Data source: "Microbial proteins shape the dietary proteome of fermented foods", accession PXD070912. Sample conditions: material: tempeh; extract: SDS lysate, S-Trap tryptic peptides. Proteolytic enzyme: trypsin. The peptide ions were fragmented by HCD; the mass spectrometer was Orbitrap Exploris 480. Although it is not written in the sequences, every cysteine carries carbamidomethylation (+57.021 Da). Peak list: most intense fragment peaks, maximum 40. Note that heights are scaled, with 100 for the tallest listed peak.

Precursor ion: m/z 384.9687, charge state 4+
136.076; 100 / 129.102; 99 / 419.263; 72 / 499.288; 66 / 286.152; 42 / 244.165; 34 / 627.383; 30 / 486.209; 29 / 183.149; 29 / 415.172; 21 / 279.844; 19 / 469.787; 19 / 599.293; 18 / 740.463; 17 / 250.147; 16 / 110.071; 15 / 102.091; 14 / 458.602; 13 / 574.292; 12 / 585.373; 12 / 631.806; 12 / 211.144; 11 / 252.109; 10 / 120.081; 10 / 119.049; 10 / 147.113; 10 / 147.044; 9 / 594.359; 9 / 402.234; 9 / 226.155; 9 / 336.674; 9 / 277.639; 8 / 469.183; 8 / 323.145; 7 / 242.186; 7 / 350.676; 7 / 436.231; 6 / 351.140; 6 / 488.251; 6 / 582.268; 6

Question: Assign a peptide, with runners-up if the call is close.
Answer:
1) YNHAITPLKPSAPK - almost certain, 99%

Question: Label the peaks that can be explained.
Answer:
136.076 Y immonium
129.102 y1-H2O
419.263 y8++
499.288 y5
244.165 y2
627.383 y6
486.209 b4
183.149 internal PL-CO
415.172 b3
279.844 y8+++
469.787 y9++
599.293 b5
740.463 y7
250.147 y5++
110.071 H immonium
458.602 y13+++
211.144 internal PL
252.109 internal NH
147.113 y1
594.359 internal PLKPSA
402.234 y4
226.155 y2-H2O
469.183 b4-NH3
323.145 internal NHA
242.186 internal LK
350.676 b6++
436.231 internal NHAI
582.268 b5-NH3